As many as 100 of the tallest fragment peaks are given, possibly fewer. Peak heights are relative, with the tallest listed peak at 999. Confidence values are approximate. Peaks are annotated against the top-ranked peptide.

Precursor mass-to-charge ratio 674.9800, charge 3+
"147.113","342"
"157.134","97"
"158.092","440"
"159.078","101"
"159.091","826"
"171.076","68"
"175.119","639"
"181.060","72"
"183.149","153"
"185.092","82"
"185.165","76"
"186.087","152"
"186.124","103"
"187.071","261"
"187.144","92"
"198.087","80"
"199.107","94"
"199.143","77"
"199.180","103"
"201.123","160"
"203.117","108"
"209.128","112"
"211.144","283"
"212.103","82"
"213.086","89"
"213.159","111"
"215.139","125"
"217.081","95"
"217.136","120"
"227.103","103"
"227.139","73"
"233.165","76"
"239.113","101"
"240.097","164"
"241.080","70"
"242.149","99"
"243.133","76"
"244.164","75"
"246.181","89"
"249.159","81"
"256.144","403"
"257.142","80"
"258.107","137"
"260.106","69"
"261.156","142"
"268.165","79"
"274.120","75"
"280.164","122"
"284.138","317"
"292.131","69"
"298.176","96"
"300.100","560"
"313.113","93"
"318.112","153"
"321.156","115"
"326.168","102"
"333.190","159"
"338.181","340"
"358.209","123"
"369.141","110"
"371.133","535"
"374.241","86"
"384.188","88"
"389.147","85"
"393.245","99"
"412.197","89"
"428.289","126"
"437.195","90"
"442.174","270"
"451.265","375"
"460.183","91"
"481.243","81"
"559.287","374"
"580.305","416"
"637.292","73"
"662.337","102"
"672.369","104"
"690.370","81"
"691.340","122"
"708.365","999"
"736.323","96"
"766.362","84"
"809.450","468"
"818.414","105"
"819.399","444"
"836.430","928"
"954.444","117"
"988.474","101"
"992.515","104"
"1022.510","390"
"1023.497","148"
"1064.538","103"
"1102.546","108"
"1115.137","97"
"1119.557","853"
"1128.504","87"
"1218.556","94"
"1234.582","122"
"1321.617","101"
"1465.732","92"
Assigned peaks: y1 +R at 175.119; y2 +Y at 338.181; y3 +L at 451.265; y4 +E at 580.305; y5 +Q at 708.365; y6 +Q at 836.430; y7 +W at 1022.510; y8 +P at 1119.557; y9 +D at 1234.582; y10 +S at 1321.617; b2 +EG at 187.071; b3 +M at 318.112; b4 +A at 389.147; b5 +A at 460.183; y1-NH3 at 158.092; y2-NH3 at 321.156; y5-NH3 at 691.340; y6-H2O at 818.414; y6-NH3 at 819.399; b3-H2O at 300.100; b4-H2O at 371.133; b5-H2O at 442.174; a2 at 159.078; internal DP-CO at 185.092; internal DP at 213.086; internal LQ(+0.98)-CO at 215.139; internal Q(+0.98)S at 217.081; internal QE-H2O at 240.097; internal LQ(+0.98) at 243.133; internal PW-CO at 256.144; internal QE at 258.107; internal GMA at 260.106; internal MAA at 274.120; internal PW at 284.138; internal PWQ at 412.197; Imm-W at 159.091
Top candidate: EGMAALQ(+0.98)SDPWQQELYR 60%; or EGMAALQSDPWQQELYR via the M+1 peak 40%
Protein's organism: Homo sapiens

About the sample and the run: The sample material stems from Homo sapiens. Sample details: material: colon mucosa biopsy (sigmoid); clinical group: healthy control; method: nanoLC C18, Q Exactive Plus, positive DDA, label-free. The peptides come from proteins digested with trypsin. Precursor fragmentation: HCD.